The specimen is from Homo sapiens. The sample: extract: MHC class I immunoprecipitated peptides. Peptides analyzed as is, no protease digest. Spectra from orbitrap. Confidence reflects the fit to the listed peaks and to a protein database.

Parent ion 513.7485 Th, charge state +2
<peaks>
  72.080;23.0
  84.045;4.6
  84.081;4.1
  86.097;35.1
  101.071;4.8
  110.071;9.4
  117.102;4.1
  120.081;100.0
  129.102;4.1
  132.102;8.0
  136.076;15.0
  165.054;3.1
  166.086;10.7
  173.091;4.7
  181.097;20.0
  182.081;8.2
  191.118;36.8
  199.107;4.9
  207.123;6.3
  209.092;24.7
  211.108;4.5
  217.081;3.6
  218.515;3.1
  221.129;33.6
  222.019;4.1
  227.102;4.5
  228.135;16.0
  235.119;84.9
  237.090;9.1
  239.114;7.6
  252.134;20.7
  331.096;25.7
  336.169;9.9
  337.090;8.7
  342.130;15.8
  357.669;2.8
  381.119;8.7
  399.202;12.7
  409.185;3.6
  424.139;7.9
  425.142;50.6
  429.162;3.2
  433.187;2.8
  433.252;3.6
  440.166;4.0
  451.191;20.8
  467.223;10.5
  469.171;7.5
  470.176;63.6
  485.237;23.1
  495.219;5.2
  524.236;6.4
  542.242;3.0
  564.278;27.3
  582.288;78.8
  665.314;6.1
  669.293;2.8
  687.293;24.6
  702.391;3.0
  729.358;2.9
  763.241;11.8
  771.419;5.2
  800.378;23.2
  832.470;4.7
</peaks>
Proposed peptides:
- EPAFPHTDL | secure
Elemental formula: C47H67N11O15
Calculated monoisotopic mass: 1025.4818 Da
Backbone bonds with an ion: 5 of 8
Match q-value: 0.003
Protein match: Ubiquitin carboxyl-terminal hydrolase 9X (USP9X, Q93008)
Protein positions: 64-72
Fragment matches: imm. E-H2O = 84.045, imm. L/I = 86.097, imm. H = 110.071, imm. F = 120.081, y1+ = 132.102, a2+ = 199.107, b2-H2O+ = 209.092, b2+ = 227.102, int(PHT) = 336.169, int(PHTD) = 451.191, y4-H2O+ = 467.223, y4+ = 485.237, y5-H2O+ = 564.278, y5+ = 582.288, y6+ = 729.358